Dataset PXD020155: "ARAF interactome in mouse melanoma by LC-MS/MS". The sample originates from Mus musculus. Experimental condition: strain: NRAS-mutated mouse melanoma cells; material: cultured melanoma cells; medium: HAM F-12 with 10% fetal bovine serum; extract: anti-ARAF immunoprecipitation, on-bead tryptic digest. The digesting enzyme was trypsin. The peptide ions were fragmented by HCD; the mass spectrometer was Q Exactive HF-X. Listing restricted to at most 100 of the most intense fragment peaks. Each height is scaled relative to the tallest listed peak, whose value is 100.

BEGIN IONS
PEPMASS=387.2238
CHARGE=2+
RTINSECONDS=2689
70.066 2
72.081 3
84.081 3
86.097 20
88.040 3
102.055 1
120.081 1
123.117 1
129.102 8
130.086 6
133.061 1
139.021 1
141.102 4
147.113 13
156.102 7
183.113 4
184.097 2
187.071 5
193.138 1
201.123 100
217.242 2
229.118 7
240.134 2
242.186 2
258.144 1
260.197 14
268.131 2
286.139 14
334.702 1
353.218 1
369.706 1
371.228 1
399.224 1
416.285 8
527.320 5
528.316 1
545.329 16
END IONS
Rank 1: DIEGVIK, probability 0.90
Elemental formula: C34H60N8O12; Monoisotopic mass: 772.4331 Da; Error: -0.0 ppm; Explained intensity: 86%; Backbone bonds with an ion: 4 of 6; Source protein: Uridine-cytidine kinase-like 1 (Uckl1, Q91YL3); Location: 248-254; Residues whose order the peaks leave open: D1-I2, G4-V5
Labelled peaks: a2 201.123, imm(L/I) 86.097, y5 545.329, int. EGV 286.139, y2 260.197, y1 147.113, y4 416.285, y1-H2O 129.102, b2 229.118, y1-NH3 130.086, int. EG 187.071, y5-H2O 527.320, imm(K-NH3) 84.081, imm(V) 72.081, a1 88.040, y2-H2O 242.186, int. EGV-H2O 268.131, int. IEGV 399.224, imm(E) 102.055